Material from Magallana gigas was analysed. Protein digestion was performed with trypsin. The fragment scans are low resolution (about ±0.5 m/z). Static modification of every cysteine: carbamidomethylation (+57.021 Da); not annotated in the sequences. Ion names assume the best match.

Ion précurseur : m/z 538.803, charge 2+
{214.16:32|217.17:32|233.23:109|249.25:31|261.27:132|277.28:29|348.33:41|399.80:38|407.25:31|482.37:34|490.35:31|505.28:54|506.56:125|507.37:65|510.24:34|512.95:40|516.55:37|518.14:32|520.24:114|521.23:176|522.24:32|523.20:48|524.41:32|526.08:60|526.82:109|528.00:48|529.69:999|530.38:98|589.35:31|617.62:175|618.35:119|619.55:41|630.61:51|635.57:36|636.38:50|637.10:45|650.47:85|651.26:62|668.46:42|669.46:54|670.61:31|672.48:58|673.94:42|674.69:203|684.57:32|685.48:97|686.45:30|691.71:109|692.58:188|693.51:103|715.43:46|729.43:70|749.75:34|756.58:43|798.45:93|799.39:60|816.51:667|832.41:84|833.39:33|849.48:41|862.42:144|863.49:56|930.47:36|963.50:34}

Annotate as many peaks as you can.
529.69 precursor-H2O^2; 816.51 y8; 261.27 b2; 233.23 a2; 798.45 y8-H2O; 729.43 y7; 672.48 y6; 348.33 b3; 930.47 b9; 963.50 y9

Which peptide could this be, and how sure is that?
IFSGPDTIVK
Probability correct: 99%
Next best: none found

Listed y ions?
y6, y7, y8 and y9.

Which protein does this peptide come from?
E3 ubiquitin-protein ligase MIB2 (CGI_10020677, K1RW92), residues 532 to 541 (not unique: other genes encoding it, 3).

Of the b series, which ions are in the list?
b2, b3 and b9.

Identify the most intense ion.
m/z 529.69 is assigned as precursor-H2O^2, that is, the whole peptide after loss of water.